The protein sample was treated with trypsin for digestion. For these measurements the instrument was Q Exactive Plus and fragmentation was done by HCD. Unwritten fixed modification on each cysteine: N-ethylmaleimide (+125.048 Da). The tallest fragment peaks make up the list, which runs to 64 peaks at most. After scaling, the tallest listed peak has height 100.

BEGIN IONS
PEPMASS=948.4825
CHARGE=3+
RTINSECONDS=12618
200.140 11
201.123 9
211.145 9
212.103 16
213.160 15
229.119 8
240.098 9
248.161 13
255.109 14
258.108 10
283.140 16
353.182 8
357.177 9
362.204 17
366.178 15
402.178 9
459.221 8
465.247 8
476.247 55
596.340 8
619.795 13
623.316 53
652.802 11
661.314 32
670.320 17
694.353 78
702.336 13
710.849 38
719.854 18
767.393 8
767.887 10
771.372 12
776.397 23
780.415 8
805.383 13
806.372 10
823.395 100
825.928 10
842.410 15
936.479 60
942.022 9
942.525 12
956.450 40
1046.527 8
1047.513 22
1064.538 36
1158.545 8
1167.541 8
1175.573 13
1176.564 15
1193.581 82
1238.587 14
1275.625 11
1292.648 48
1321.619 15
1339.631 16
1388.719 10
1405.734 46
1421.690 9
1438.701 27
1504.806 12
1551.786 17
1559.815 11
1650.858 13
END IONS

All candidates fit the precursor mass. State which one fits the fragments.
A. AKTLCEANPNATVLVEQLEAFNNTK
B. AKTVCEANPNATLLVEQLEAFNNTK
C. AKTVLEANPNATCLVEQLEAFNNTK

AKTLCEANPNATVLVEQLEAFNNTK (A). Tally of matched b and y ions: 27 for A, 18 for B and 18 for C.

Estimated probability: 0.99
Peaks accounted for: [(248.161, "y2"), (362.204, "y3"), (476.247, "y4"), (623.316, "y5"), (694.353, "y6"), (823.395, "y7"), (936.479, "y8"), (1064.538, "y9"), (1193.581, "y10"), (1292.648, "y11"), (1405.734, "y12"), (1504.806, "y13"), (200.140, "b2"), (771.372, "b6"), (842.410, "b7"), (956.450, "b8"), (1167.541, "b10"), (1238.587, "b11"), (619.795, "b11^2+"), (1339.631, "b12"), (670.320, "b12^2+"), (1438.701, "b13"), (719.854, "b13^2+"), (1551.786, "b14"), (776.397, "b14^2+"), (1650.858, "b15"), (825.928, "b15^2+"), (459.221, "y4-NH3"), (805.383, "y7-H2O"), (806.372, "y7-NH3"), (1046.527, "y9-H2O"), (1047.513, "y9-NH3"), (1175.573, "y10-H2O"), (1176.564, "y10-NH3"), (1275.625, "y11-NH3"), (1388.719, "y12-NH3"), (1321.619, "b12-H2O"), (661.314, "b12-H2O^2+"), (710.849, "b13-H2O^2+"), (767.393, "b14-H2O^2+"), (767.887, "b14-NH3^2+"), (201.123, "int. TV"), (212.103, "int. NP"), (213.160, "int. VL"), (229.119, "int. VE"), (240.098, "int. EQ-H2O"), (258.108, "int. EQ"), (283.140, "int. ANP"), (357.177, "int. VEQ"), (596.340, "int. PNATVL")]